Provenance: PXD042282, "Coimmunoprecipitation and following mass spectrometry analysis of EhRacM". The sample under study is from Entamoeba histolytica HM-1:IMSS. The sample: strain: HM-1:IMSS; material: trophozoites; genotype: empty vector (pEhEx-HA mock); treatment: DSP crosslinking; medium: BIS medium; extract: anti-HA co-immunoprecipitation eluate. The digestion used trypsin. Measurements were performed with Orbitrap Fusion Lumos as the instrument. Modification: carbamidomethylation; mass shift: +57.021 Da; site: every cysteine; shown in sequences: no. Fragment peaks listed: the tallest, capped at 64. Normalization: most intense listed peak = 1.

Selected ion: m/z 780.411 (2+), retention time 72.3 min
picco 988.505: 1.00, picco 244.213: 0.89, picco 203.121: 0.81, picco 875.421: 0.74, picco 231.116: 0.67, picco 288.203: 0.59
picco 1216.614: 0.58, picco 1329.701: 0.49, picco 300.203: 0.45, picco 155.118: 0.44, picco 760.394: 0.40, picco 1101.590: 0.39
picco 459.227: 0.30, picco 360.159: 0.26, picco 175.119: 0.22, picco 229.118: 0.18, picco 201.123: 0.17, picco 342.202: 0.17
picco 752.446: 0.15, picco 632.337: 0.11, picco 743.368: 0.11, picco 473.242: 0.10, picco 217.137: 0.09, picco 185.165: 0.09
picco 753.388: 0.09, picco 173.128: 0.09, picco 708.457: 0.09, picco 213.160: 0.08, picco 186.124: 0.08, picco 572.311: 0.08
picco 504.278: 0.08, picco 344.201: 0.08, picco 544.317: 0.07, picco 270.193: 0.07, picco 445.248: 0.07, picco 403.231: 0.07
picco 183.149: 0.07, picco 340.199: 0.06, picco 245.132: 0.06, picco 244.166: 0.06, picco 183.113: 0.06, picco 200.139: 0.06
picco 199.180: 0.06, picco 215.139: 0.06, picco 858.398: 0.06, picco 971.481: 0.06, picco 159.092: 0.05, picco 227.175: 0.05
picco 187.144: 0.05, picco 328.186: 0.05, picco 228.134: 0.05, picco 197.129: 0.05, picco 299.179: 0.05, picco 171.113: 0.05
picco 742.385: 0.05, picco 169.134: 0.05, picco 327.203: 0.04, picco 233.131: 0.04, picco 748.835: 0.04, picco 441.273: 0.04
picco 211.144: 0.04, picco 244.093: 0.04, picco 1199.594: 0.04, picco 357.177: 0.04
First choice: VMLDILDQQTDIR
Chance of being right: 99%
PTMs: none | Chemical formula: C66H114N18O23S | Share of listed intensity explained: 70% | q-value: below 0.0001 | Protein: Fe-hydrogenase, putative (EHI_073390, C4LXK4) | Residues: 421-433 | Order taken from the database: V1-M2
Peak labels:
y8: 988.505
a2: 203.121
y7: 875.421
b2: 231.116
y2: 288.203
y10: 1216.614
y11: 1329.701
y6: 760.394
y9: 1101.590
b4: 459.227
internal MLD: 360.159
y1: 175.119
internal LD: 229.118
internal LD-28: 201.123
internal LDI: 342.202
y5: 632.337
y6-17: 743.368
internal MLDI: 473.242
internal ML-28: 217.137
b5: 572.311
y4: 504.278
b3: 344.201
a5: 544.317
y2-18: 270.193
y3: 403.231
internal ML: 245.132
internal IL-28: 199.180
y7-17: 858.398
y8-17: 971.481
internal IL: 227.175
y6-18: 742.385
internal DQ: 244.093
y10-17: 1199.594
internal LDQ: 357.177